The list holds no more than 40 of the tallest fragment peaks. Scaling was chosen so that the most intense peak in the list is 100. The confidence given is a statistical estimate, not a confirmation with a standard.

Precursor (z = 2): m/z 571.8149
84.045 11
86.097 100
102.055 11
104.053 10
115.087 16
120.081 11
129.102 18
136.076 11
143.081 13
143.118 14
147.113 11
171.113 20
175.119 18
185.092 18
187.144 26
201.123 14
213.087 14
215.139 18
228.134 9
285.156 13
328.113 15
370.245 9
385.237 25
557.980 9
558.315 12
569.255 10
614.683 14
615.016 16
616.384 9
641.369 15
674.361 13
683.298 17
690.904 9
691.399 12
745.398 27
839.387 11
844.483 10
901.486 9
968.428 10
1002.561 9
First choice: LGAGVAWLEAR
ID confidence: 90%
Competing matches: none found
Precursor mass error: -8.0 ppm
Explained intensity: 38%
Cleavages seen: 5 of 10
Residues whose order the peaks leave open: L1-G2, G4-V5, W7-A10
Peak identities: y1 = 175.12; y5 = 674.36; y6 = 745.40; y8 = 901.49; b2 = 171.11; a2 = 143.12; int AGV = 228.13; int GAGV = 285.16; immonium E-H2O = 84.05; immonium L/I = 86.10; immonium E = 102.06

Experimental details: Conditions of this sample: organism: Synechococcus; treatment: uninfected. The proteins underwent trypsin digestion. Tandem mass spectra were obtained on Q Exactive by means of HCD fragmentation.